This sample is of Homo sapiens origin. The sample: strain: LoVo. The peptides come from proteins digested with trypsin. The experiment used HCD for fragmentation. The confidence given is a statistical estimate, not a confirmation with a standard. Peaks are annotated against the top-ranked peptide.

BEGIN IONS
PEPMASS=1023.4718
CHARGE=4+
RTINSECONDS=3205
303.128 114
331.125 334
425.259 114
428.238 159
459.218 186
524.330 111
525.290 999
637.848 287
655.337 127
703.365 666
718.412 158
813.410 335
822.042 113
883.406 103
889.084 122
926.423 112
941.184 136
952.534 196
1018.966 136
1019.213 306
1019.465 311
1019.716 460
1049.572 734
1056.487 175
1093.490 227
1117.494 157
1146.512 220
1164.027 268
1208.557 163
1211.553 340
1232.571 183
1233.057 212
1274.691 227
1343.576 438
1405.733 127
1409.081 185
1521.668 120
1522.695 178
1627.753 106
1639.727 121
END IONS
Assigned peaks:
- 303.128: a4
- 331.125: b4
- 425.259: y3
- 428.238: y7^2
- 459.218: b5
- 524.330: y4
- 525.290: y9^2
- 637.848: y11^2
- 655.337: b7
- 703.365: y12^2
- 718.412: y6
- 813.410: b9
- 822.042: y21^3
- 926.423: b19^2
- 952.534: y8
- 1018.966: b21^2
- 1019.213: p-NH3^4
- 1019.465: y17-NH3^2
- 1049.572: y9
- 1056.487: y18^2
- 1093.490: y29^3
- 1164.027: y20^2
- 1211.553: y33^3
- 1232.571: y21^2
- 1274.691: y11
- 1343.576: b26^2
- 1405.733: y12
- 1409.081: b27^2
- 1521.668: b29^2
- 1627.753: b17
- 1639.727: y29^2
Top hit: GSGEKPVSAPGDDTESLHSQGEEEFDMPQPPHGHVLHR
Est. probability: 90%
Runners-up: n/a
Modified residues: none
Chemical formula: C173H260N52O62S
Error: +1.7 ppm
Explained intensity: 82%
Bond coverage: 17 of 37